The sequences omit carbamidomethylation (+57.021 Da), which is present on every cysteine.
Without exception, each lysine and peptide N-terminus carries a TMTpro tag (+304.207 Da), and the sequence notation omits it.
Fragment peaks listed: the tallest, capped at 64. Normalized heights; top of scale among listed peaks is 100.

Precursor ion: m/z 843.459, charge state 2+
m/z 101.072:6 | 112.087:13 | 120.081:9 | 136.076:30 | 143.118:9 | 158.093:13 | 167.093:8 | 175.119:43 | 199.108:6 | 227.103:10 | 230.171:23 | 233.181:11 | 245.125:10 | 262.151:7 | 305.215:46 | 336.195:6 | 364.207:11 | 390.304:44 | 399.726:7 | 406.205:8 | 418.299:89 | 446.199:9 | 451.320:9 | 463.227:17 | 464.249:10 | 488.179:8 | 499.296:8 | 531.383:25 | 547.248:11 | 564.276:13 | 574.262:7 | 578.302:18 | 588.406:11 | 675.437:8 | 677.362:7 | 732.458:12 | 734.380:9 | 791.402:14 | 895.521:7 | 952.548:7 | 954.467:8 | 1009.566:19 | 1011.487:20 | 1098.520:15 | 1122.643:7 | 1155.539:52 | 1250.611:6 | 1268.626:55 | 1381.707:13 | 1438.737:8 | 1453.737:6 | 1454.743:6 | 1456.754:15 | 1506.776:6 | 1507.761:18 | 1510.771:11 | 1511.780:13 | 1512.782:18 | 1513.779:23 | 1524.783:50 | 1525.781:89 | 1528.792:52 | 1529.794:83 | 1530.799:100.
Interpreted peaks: y1+ (175.119), y2+ (262.151), y4+ (406.205), y5+ (463.227), y6+ (564.276), y7+ (677.362), y8+ (734.380), y9+ (791.402), y10+ (954.467), y11+ (1011.487), y12+ (1098.520), y13+ (1155.539), y14+ (1268.626), b1+ (418.299), b2+ (531.383), b3+ (588.406), b4+ (675.437), b5+ (732.458), b6+ (895.521), b7+ (952.548), b8+ (1009.566), b9+ (1122.643), y1-NH3+ (158.093), y2-NH3+ (245.125), y5-NH3+ (446.199), y6-NH3+ (547.248), y14-H2O+ (1250.611), a1+ (390.304), Imm-R-NH3 (112.087), Imm-Y (136.076), cleaved tag (305.215)
Suggested sequence: LLGSGYGGLTGGSSR (confidence 99%)
Chemical formula: C66[13C]7H121N19[15N]2O24; Monoisotopic mass: 1684.9069 Da; Cleavages seen: 13 of 14; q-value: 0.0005; Taxon: Homo sapiens; Measured neutral mass: 1684.903 Da

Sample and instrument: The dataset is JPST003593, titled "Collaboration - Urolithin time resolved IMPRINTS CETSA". The sample is from Homo sapiens. The sample: strain: HEK293; material: cells; fraction: 18. Enzymatic digestion was performed using trypsin. Note that the data were acquired on Q Exactive with HCD fragmentation.